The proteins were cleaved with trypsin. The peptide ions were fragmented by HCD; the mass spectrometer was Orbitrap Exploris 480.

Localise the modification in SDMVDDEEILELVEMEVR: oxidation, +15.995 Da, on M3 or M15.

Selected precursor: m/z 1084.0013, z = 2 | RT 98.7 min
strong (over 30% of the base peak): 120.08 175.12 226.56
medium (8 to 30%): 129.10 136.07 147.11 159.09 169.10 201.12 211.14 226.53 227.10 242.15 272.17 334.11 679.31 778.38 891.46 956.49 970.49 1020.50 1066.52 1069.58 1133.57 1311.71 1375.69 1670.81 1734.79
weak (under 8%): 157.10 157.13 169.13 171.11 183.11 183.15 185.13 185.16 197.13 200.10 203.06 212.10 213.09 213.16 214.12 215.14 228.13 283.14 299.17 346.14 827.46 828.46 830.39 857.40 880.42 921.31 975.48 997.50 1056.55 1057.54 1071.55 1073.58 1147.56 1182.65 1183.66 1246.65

Modification site M15, peptide SDMVDDEEILELVEM[+15.9949]EVR. Modification at M15 explains b3 at 334.11, y8 at 1020.50 and y9 at 1133.57; modification at M3 does not.

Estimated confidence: 90%
Assignments: y1 175.12; b2 203.06; b3 334.11; internal DMV 346.14; y5 679.31; y6 778.38; y7-CH4SO 827.46; y7 891.46; b8 921.31; y8-CH4SO 956.49; y8 1020.50; y9-CH4SO 1069.58; y9 1133.57; y10 1246.65; y11-CH4SO 1311.71; y11 1375.69; y14 1734.79